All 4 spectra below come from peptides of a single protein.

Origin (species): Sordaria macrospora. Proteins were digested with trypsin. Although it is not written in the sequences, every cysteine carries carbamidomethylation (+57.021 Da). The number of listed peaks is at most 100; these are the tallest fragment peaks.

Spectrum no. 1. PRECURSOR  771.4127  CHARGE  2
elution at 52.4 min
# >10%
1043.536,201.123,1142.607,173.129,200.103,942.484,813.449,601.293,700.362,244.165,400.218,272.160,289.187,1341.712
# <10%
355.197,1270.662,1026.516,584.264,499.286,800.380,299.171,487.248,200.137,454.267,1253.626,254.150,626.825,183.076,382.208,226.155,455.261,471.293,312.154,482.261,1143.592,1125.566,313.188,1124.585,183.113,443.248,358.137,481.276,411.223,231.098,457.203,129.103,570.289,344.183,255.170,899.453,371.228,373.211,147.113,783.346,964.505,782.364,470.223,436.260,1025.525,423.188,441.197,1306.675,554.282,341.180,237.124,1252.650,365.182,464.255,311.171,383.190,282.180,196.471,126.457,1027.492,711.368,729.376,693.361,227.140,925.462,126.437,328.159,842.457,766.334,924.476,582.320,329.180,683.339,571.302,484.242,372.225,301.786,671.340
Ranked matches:
  SLAQVTELVNNEPK	99%
Matched peaks:
y1-H2O	129.103
y1	147.113
a2	173.129
b2-H2O	183.113
internal AQ	200.103
b2	201.123
y2-H2O	226.155
y2-NH3	227.140
internal TE	231.098
y2	244.165
b3-H2O	254.150
b3	272.160
internal AQV	299.171
internal QVT-H2O	311.171
internal LAQ	313.188
internal VNN	328.159
internal QVT	329.180
internal TEL	344.183
y3-H2O	355.197
internal NNE	358.137
a4	372.225
y3	373.211
b4-H2O	382.208
b4-NH3	383.190
b4	400.218
internal VTEL	443.248
internal VNNE	457.203
y4-NH3	470.223
a5	471.293
b5-H2O	481.276
b5-NH3	482.261
y4	487.248
b5	499.286
b6-H2O	582.320
y5-NH3	584.264
y5	601.293
y11-H2O++	626.825
y6-NH3	683.339
y6	700.362
b7-H2O	711.368
b7	729.376
y7	813.449
b8	842.457
y8-H2O	924.476
y8-NH3	925.462
y8	942.484
y9-H2O	1025.525
y9-NH3	1026.516
y9	1043.536
y10-H2O	1124.585
y10	1142.607
y11-H2O	1252.650
y11-NH3	1253.626
y11	1270.662

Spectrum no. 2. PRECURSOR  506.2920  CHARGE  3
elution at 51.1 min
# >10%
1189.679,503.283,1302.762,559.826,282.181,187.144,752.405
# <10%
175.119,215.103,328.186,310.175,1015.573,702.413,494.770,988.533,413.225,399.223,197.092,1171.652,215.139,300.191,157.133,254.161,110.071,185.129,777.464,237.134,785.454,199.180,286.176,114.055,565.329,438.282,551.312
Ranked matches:
  [Acetyl]-ATIALPRPLETHR	99%
Matched peaks:
imm. H	110.071
b1	114.055
internal IA-CO	157.133
y1	175.119
internal IA	185.129
internal TI-CO	187.144
b2-H2O	197.092
b2	215.103
internal TI	215.139
internal PR	254.161
internal ALP	282.181
internal TIA	286.176
a3	300.191
b3-H2O	310.175
b3	328.186
b4	399.223
y3	413.225
internal ALPR	438.282
y8-NH3++	494.770
y8++	503.283
y9-NH3++	551.312
y9++	559.826
y12++	702.413
y6	752.405
y8-NH3	988.533
y10	1189.679
y11	1302.762

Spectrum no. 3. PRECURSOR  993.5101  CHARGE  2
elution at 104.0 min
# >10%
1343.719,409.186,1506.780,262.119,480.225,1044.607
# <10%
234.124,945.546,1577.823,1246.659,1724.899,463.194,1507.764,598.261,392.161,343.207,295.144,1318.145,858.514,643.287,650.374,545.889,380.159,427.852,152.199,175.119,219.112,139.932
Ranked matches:
  NFFAYPSDVSFLAAIAPR	99%
Matched peaks:
y1	175.119
internal FA	219.112
a2	234.124
b2	262.119
internal FF	295.144
y3	343.207
b3-NH3	392.161
b3	409.186
b4-NH3	463.194
b4	480.225
b5	643.287
y8	858.514
y9	945.546
y10	1044.607
y12	1246.659
y13	1343.719
y14	1506.780
y15	1577.823
y16	1724.899

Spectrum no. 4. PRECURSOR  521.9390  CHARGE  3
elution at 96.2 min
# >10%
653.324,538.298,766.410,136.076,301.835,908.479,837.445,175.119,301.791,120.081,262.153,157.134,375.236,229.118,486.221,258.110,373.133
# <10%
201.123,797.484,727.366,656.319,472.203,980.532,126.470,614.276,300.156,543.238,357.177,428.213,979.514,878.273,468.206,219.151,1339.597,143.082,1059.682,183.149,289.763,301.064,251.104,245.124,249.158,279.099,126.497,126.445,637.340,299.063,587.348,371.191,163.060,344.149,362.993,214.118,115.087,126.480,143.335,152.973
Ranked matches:
  IDAADVAAALDYLSR	99%
Matched peaks:
internal AA-CO	115.087
imm. Y	136.076
internal AA	143.082
y1	175.119
a2	201.123
internal AAA	214.118
b2	229.118
y2-NH3	245.124
internal DY-CO	251.104
internal DAA	258.110
y2	262.153
internal DY	279.099
b3	300.156
internal AADV	357.177
b4	371.191
internal DAAD	373.133
y3	375.236
b5-H2O	468.206
b5	486.221
y4	538.298
y5	653.324
b7	656.319
b8	727.366
y6	766.410
y7	837.445
y8	908.479
y9	979.514

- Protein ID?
  Protein-tyrosine-phosphatase (SMACR_08874, A0A8S8ZGP9).

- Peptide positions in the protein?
  ATIALPRPLETHR (2-14), IDAADVAAALDYLSR (98-112), NFFAYPSDVSFLAAIAPR (458-475), SLAQVTELVNNEPK (487-500).

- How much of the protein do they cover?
  Coverage: 60 of 711 residues, 8%.